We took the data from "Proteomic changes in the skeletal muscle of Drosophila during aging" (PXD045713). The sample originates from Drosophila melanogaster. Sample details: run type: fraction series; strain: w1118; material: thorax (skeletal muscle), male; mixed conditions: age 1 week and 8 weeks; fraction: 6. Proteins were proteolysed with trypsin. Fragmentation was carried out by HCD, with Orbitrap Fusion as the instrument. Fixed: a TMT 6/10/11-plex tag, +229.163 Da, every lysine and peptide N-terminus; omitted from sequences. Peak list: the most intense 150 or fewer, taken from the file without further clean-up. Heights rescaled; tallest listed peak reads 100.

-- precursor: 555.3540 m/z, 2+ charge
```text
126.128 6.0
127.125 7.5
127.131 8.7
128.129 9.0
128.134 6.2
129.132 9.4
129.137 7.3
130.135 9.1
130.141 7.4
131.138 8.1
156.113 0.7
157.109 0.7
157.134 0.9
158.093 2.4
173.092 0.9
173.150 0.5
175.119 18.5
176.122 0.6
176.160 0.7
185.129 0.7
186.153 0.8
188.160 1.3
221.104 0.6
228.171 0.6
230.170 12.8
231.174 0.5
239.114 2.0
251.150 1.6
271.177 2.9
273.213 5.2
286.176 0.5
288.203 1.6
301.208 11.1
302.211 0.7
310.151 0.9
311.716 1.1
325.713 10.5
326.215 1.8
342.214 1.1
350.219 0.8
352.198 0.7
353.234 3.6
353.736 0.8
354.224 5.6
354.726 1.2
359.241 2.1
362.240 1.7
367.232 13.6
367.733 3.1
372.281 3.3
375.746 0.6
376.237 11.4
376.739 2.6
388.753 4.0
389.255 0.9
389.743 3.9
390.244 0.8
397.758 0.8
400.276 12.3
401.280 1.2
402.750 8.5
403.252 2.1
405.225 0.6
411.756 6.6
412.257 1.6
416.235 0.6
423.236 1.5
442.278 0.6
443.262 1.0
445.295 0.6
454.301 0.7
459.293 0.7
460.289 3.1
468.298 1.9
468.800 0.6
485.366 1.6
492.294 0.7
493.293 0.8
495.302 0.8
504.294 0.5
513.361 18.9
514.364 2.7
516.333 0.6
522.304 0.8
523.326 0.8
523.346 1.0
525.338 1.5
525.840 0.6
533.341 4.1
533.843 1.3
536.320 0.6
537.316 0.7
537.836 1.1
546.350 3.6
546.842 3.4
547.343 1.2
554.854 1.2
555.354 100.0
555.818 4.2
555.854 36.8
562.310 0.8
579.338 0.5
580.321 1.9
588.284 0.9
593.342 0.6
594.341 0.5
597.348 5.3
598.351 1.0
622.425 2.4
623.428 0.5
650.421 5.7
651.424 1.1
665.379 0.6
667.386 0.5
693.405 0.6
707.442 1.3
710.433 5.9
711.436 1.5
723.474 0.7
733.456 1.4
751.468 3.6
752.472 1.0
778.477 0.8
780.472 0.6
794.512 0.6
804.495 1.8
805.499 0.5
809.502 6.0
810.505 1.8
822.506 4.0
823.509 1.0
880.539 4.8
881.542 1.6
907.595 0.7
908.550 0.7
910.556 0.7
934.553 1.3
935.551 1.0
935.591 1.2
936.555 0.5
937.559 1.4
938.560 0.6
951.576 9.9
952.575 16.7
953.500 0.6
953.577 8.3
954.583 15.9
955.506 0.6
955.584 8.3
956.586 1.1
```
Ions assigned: 175.119: y1 +R, 288.203: y2 +L, 359.241: y3 +A, 460.289: y4 +T, 597.348: y5 +H, 710.433: y6 +L, 809.502: y7 +V, 301.208: b1 +A, 400.276: b2 +V, 513.361: b3 +L, 650.421: b4 +H, 325.713: b4^2+, 751.468: b5 +T, 376.237: b5^2+, 822.506: b6 +A, 411.756: b6^2+, 935.591: b7 +L, 468.298: b7^2+, 157.109: y1-18, 158.093: y1-17, 271.177: y2-17, 342.214: y3-17, 442.278: y4-18, 443.262: y4-17, 579.338: y5-18, 580.321: y5-17, 693.405: y6-17, 733.456: b5-18, 367.232: b5-18^2+, 804.495: b6-18, 402.750: b6-18^2+, 459.293: b7-18^2+, 273.213: a1, 372.281: a2, 485.366: a3, 622.425: a4, 723.474: a5, 794.512: a6, 907.595: a7, 546.350: p-18^2+, 546.842: p-17^2+, 555.354: p^2+, 157.134: AL-28 internal, 173.092: TA internal, 185.129: AL internal, 221.104: HT-18 internal, 239.114: HT internal, 251.150: LH internal, 286.176: TAL internal, 310.151: HTA internal, 350.219: VLH internal, 352.198: LHT internal, 423.236: LHTA internal, 230.170: intact tag, 126.128: reporter, 127.125: reporter, 127.131: reporter, 128.129: reporter, 128.134: reporter, 129.132: reporter, 129.137: reporter, 130.135: reporter, 130.141: reporter, 131.138: reporter, 176.122: y1 13C, 231.174: intact tag 13C, 302.211: b1 13C, 326.215: b4^2+ 13C, 367.733: b5-18^2+ 13C, 376.739: b5^2+ 13C, 401.280: b2 13C, 403.252: b6-18^2+ 13C, 412.257: b6^2+ 13C, 468.800: b7^2+ 13C, 514.364: b3 13C, 547.343: p-17^2+ 13C, 555.854: p^2+ 13C, 598.351: y5 13C, 623.428: a4 13C, 651.424: b4 13C, 711.436: y6 13C, 752.472: b5 13C, 805.499: b6-18 13C, 810.505: y7 13C, 823.509: b6 13C
Call: AVLHTALR (firm, 99%)
Chemical formula: C47[13C]4H89N14[15N]O12
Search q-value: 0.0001
From protein: Glucose-6-phosphate isomerase (Pgi, P52029)
Location: 102-109
Observed mass: 1108.693 Da
Residues the ladder does not order: none